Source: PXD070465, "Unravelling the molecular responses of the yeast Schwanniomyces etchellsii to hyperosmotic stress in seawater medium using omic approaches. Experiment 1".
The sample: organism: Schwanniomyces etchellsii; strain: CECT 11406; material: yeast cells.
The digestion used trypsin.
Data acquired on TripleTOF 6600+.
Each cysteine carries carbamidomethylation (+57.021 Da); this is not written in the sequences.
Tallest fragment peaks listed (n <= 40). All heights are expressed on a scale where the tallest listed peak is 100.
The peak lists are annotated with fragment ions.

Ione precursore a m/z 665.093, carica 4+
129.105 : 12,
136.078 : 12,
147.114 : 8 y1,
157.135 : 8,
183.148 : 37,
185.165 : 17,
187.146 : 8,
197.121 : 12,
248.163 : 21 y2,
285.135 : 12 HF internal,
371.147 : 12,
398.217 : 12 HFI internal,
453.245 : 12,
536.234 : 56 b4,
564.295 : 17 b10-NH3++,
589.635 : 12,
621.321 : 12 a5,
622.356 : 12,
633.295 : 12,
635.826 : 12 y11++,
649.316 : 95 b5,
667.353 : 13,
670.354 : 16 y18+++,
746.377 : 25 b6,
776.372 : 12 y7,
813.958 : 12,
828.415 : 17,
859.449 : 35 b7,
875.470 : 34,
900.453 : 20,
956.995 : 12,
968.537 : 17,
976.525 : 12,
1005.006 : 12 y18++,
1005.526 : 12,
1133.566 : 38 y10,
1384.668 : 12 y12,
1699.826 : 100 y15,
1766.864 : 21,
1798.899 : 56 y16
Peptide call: NHHFIPIVSVENHPLFEGDNLTK (near certain, 99%)
Mods: none
Formula: C121H181N33O35
Theoretical neutral mass: 2656.3398 Da
Intensity explained: 62%